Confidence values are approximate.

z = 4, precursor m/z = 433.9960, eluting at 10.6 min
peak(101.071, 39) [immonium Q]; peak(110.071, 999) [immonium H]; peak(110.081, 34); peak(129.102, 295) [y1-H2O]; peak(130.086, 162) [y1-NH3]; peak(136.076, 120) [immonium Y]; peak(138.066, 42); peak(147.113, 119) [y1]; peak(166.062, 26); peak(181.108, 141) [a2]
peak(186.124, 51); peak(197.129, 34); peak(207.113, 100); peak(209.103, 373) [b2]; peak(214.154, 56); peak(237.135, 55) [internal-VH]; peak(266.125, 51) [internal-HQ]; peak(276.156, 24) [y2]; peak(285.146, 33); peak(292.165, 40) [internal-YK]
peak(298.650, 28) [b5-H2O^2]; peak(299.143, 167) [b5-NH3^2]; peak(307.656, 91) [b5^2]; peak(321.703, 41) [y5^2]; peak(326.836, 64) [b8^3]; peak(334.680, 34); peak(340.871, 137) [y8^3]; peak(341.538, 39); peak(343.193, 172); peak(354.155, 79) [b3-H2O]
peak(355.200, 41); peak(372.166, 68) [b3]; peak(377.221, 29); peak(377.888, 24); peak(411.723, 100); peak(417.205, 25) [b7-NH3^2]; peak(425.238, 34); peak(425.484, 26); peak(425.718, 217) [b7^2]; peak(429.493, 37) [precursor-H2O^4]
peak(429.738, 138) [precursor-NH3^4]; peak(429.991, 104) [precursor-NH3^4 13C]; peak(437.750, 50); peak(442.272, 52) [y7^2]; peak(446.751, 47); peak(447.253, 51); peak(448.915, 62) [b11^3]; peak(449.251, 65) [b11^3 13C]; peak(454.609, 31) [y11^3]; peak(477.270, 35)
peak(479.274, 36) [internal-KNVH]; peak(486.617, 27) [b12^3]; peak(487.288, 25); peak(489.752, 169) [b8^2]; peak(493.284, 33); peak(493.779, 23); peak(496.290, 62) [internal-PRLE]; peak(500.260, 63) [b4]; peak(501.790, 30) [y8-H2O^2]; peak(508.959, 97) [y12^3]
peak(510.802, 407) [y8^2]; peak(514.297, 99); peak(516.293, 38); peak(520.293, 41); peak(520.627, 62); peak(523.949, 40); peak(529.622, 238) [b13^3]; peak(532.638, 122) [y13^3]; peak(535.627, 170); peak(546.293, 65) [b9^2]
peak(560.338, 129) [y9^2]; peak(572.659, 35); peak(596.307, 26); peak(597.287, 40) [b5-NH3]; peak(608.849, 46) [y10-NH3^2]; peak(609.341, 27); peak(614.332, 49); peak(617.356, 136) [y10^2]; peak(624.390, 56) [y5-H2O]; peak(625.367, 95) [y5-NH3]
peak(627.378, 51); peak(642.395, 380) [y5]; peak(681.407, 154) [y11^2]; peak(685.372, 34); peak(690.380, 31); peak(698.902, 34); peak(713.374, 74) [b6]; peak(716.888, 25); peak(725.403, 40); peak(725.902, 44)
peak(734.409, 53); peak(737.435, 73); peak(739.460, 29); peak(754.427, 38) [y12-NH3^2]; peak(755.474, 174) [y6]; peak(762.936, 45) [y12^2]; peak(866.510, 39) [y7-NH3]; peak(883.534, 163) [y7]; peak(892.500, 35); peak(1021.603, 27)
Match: HAYKNVHQIPRLEK
Estimated confidence: high
PTMs: none
Monoisotopic mass: 1731.9533 Da
Matched intensity: 75%
Bond coverage: 12 of 13
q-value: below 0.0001

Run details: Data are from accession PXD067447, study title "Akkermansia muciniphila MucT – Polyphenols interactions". Species of origin: Akkermansia muciniphila ATCC BAA-835. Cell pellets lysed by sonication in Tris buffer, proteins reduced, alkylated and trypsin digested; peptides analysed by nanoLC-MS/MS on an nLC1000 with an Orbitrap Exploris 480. Sample details: strain: MucT (ATCC BAA-835); material: cells; medium: basal medium; treatment: vehicle control; time: 21 h. Protease for the digest: trypsin. These are HCD spectra acquired on Orbitrap Exploris 480.